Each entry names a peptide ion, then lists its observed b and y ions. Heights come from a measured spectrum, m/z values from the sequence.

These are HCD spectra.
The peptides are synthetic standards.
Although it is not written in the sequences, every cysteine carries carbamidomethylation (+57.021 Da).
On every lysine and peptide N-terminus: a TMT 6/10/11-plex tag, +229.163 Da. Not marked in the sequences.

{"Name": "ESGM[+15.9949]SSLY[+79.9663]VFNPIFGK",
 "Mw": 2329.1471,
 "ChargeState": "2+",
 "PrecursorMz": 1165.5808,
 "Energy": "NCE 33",
 "msms": {"359.21": [44, "b1+"], "376.28": [33, "y1+"], "433.30": [88, "y2+"], "446.24": [22, "b2+"], "503.27": [15, "b3+"], "580.37": [87, "y3+"], "650.30": [12, "b4+"], "693.45": [6, "y4+"], "737.33": [9, "b5+"], "790.50": [100, "y5+"], "824.37": [9, "b6+"], "904.55": [29, "y6+"], "937.45": [9, "b7+"], "1051.61": [23, "y7+"], "1150.68": [12, "y8+"], "1180.48": [10, "b8+"], "1279.55": [7, "b9+"], "1393.71": [6, "y9+"], "1426.62": [4, "b10+"], "1506.80": [3, "y10+"], "1540.66": [9, "b11+"], "1593.83": [4, "y11+"], "1680.86": [3, "y12+"], "1750.80": [2, "b13+"]}}

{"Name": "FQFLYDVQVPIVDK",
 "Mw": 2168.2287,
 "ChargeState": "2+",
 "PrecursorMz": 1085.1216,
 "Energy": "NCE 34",
 "msms": {"376.28": [74, "y1+"], "377.24": [18, "b1+"], "491.30": [20, "y2+"], "505.30": [30, "b2+"], "590.37": [18, "y3+"], "652.37": [29, "b3+"], "703.46": [1, "y4+"], "765.45": [34, "b4+"], "800.51": [100, "y5+"], "899.58": [15, "y6+"], "928.51": [15, "b5+"], "1027.63": [10, "y7+"], "1043.54": [38, "b6+"], "1126.70": [16, "y8+"], "1142.61": [14, "b7+"], "1241.73": [7, "y9+"], "1270.67": [17, "b8+"], "1369.74": [17, "b9+"], "1404.79": [5, "y10+"], "1517.88": [2, "y11+"], "1579.87": [1, "b11+"], "1793.97": [1, "b13+"]}}

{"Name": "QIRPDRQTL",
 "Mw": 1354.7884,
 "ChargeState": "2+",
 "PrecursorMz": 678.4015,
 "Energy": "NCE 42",
 "msms": {"132.10": [12, "y1+"], "233.15": [15, "y2+"], "358.23": [96, "b1+"], "361.21": [3, "y3+"], "420.25": [65, "b5++"], "443.25": [4, "y7++"], "471.31": [40, "b2+"], "498.30": [37, "b6++"], "499.79": [6, "y8++"], "517.31": [100, "y4+"], "562.33": [17, "b7++"], "612.85": [35, "b8++"], "627.41": [19, "b3+"], "724.47": [6, "b4+"], "729.39": [35, "y6+"], "839.49": [59, "b5+"]}}

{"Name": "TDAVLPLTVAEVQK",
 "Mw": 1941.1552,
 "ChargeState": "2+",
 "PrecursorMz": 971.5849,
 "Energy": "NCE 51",
 "msms": {"331.22": [8, "b1+"], "376.28": [6, "y1+"], "446.24": [100, "b2+"], "504.33": [3, "y2+"], "517.28": [45, "b3+"], "603.40": [1, "y3+"], "616.35": [17, "b4+"], "729.43": [6, "b5+"]}}